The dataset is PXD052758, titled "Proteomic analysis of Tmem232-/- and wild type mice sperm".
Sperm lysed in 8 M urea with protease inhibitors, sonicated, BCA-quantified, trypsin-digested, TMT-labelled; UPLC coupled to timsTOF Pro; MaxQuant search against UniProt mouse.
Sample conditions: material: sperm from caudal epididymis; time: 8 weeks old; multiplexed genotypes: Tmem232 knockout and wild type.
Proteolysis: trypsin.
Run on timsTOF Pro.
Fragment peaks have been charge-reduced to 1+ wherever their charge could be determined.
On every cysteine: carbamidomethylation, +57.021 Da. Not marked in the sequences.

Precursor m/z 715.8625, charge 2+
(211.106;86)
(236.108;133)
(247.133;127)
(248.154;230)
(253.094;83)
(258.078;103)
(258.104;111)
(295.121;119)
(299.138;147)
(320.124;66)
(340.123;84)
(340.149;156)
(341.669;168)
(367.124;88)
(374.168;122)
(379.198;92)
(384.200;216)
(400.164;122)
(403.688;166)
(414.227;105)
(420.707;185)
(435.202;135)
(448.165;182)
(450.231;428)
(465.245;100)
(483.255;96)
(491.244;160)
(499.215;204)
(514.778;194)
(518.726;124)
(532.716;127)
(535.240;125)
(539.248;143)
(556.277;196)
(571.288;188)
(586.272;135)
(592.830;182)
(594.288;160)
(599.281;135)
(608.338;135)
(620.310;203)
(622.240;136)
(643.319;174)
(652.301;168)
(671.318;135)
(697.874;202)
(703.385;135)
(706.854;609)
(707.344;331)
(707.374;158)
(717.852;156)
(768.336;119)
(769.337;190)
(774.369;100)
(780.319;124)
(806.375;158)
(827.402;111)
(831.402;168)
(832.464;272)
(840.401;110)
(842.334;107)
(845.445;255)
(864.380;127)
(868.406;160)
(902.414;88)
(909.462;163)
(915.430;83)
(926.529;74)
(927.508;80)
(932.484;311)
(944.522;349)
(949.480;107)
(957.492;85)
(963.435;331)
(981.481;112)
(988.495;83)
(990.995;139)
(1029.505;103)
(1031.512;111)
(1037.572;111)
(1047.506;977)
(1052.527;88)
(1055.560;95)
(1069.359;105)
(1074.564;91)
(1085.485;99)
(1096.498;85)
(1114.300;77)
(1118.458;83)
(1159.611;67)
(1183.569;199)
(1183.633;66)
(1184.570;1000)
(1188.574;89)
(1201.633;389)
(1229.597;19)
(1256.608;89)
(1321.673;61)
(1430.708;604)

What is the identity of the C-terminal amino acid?
K, that is, lysine.

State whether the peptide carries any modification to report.
Nope.

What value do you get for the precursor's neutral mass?
1429.710 Da, found by subtracting 1.00728 from the m/z and multiplying the difference by 2.

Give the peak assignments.
379.198 → y3+
450.231 → y4+
845.445 → y8+
932.484 → y9+
1047.506 → y10+
1184.570 → y11+
384.200 → b3+
586.272 → b5+
868.406 → b8+
981.481 → b9+
491.244 → b9++
1052.527 → b10+
1183.569 → b11+
414.227 → y8-H2O++
1029.505 → y10-H2O+
780.319 → b7-NH3+
840.401 → a8+
706.854 → parent-H2O++
707.344 → parent-NH3++
1430.708 → parent+
340.123 → int HDS

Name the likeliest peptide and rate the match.
VFHDSPNALAMTK
How sure: 99%
Also possible: n/a

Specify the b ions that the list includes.
b3, b5, b8, b9, b10 and b11.

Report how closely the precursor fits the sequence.
+5.6 ppm, based on a calculated m/z of 715.8585.

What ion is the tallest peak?
m/z: 1184.570 | Ion: y11+ | Description: the last 11 residues (HDSPNALAMTK), charge 1+